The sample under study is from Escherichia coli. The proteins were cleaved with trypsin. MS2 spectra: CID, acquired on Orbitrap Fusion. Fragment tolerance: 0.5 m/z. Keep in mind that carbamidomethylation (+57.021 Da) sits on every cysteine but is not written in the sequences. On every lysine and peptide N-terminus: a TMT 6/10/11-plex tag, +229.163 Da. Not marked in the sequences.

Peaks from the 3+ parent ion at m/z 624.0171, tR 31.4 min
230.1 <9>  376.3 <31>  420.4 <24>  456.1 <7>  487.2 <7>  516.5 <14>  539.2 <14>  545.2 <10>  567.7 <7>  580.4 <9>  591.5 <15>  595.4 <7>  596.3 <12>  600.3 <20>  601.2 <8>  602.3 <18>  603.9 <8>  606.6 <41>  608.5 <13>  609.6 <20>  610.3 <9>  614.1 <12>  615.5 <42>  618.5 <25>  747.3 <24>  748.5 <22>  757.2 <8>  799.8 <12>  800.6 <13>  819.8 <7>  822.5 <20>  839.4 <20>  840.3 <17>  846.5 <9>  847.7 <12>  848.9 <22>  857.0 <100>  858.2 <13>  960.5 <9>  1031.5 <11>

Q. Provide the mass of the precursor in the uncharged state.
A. First m/z − 1.00728, then × 3: 1869.029 Da.

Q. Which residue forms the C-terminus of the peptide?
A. Arginine [R].

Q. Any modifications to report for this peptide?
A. No, nothing to report.

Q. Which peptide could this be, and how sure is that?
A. EQIFVNAPAGWRPR [0.99]

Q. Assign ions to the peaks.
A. y7++ at 420.4 | y8++ at 456.1 | b2+ at 487.2 | b7++ at 516.5 | b9-H2O++ at 591.5 | y4-H2O+ at 596.3 | b3+ or b9++ at 600.3 | y4+ at 614.1 | b4+ at 747.3 | b12++ at 799.8 | y7+ at 839.4 | b5+ at 846.5 | b13++ at 848.9 | b6+ at 960.5 | b7+ at 1031.5

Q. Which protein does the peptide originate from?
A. Glutamate synthase [NADPH] large chain (gltB, P09831), residues 138 to 151.

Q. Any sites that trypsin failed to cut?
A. Count: 0.

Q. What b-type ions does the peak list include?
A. b2, b4, b5, b6, b7, b12 and b13.